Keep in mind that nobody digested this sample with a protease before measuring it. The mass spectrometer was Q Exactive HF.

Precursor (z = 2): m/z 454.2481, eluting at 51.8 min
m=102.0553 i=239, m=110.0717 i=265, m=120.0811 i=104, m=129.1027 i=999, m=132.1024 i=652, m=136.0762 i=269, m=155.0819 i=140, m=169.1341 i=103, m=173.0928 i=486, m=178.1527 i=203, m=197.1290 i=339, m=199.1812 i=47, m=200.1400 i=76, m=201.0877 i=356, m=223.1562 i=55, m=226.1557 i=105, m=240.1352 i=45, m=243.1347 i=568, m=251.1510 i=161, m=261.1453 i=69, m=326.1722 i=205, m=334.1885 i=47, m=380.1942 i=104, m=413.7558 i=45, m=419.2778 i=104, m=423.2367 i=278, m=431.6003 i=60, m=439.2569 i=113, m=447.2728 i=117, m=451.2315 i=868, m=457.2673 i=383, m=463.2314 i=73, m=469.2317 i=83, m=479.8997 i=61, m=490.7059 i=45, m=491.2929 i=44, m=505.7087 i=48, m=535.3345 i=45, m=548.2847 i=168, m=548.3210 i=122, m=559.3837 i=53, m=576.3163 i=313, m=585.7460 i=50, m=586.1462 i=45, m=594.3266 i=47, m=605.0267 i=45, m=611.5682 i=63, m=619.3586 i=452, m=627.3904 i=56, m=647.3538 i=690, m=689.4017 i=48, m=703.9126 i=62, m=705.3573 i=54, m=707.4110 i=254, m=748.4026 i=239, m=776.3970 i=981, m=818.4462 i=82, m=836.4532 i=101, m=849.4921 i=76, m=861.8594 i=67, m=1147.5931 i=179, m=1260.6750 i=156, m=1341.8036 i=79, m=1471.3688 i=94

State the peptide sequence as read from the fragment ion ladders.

From precursor m/z 454.2481 and charge 2+, the neutral mass comes to 906.482 Da.

Here is the y series, read from the C-terminus and starting from water plus a proton (19.018):
y1 132.1024: +113.0846 = L/I
y2 261.1453: +129.0429 = E
y4 457.2673: +196.1220 = perhaps P + V (order unknown)
y5 594.3266: +137.0593 = H
y6 707.4110: +113.0844 = L/I
y7 836.4532: +129.0422 = E
Spacing between the final y ion and MH+: 71.04 = A

Here is the b series, read from the N-terminus and starting from a proton (1.007):
b2 201.0877: +200.0804 = perhaps A + E, or C + P (order unknown)
b4 451.2315: +250.1438 = perhaps H + L/I (order unknown)
b5 548.2847: +97.0532 = P
b6 647.3538: +99.0691 = V
b7 776.3970: +129.0432 = E
From the final b ion to the full peptide (MH+, water subtracted): 113.08 = L/I

This spectrum was matched to AELHPVEL, which has a computed mass of 906.481 Da. These steps cannot tell L from I.

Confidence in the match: near certain
Peak identities:
102.0553 immonium E
110.0717 immonium H
132.1024 y1+
169.1341 internal PV-CO
173.0928 a2+
197.1290 internal PV
201.0877 b2+
223.1562 internal LH-CO
243.1347 y2-H2O+
251.1510 internal LH
261.1453 y2+
326.1722 internal PVE
334.1885 internal HPV
380.1942 internal ELH
423.2367 a4+
439.2569 y4-H2O+
447.2728 internal LHPV
451.2315 b4+
457.2673 y4+
463.2314 internal HPVE
548.2847 b5+
576.3163 y5-H2O+
594.3266 y5+
619.3586 a6+
647.3538 b6+
689.4017 y6-H2O+
707.4110 y6+
748.4026 a7+
776.3970 b7+
818.4462 y7-H2O+
836.4532 y7+